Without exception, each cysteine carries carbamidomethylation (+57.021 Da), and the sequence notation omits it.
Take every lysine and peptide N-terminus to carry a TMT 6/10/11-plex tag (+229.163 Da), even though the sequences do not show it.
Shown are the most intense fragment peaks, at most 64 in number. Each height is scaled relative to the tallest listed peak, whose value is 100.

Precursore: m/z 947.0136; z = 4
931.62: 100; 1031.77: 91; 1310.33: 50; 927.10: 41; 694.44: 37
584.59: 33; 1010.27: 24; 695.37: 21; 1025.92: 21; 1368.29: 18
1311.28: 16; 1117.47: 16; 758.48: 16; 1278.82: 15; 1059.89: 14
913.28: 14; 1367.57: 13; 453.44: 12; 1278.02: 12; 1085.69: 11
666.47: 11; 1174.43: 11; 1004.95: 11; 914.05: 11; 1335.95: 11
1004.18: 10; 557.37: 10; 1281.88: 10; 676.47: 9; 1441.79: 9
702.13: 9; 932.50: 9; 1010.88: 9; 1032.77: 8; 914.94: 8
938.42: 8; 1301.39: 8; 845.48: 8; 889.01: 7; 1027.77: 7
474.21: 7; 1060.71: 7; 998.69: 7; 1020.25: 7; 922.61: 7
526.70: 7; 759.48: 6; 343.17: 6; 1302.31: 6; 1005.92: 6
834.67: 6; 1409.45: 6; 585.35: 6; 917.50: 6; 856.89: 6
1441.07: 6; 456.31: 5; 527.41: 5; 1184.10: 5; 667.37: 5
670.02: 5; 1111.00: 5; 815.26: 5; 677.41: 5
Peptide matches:
1) IITHPNFN(+0.98)GNTLDNDIM(+15.99)LIKLSSPATLNSR (confidence 0.80)
2) IITHPNFNGN(+0.98)TLDNDIM(+15.99)LIKLSSPATLNSR (confidence 0.05)
3) IITHPN(+0.98)FNGNTLDNDIM(+15.99)LIKLSSPATLNSR (confidence 0.05)
These differ only in where the modification sits.
Species: Sus scrofa
Observed mass: 3784.025 Da
Assigned peaks (first sequence): b1+ at 343.17, b6++ at 453.44, b2+ at 456.31, b3+ at 557.37, b8++ at 584.59, a4+ at 666.47, b10++ at 670.02, b4-H2O+ at 676.47, b4-H2O+ M+1 at 677.41, b4+ at 694.44, b4+ M+1 at 695.37, y11++ at 702.13, y7+ at 758.48, y7+ M+1 at 759.48, y13++ at 815.26, b13++ at 834.67, y8+ at 845.48, b23+++ at 1010.27, y17++ at 1059.89, y18++ at 1117.47, y23++ at 1367.57, y24++ at 1441.07

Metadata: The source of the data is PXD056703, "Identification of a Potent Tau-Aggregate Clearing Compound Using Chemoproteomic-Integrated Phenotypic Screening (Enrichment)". Species: Homo sapiens. Sample conditions: strain: SH-SY5Y; material: cell lysate; extract: streptavidin enrichment of probe-labelled proteins. Peptides were generated by digestion with trypsin. Instrument: Orbitrap Fusion Lumos; fragmentation: CID. Expect fragment mass errors of up to 0.5 m/z.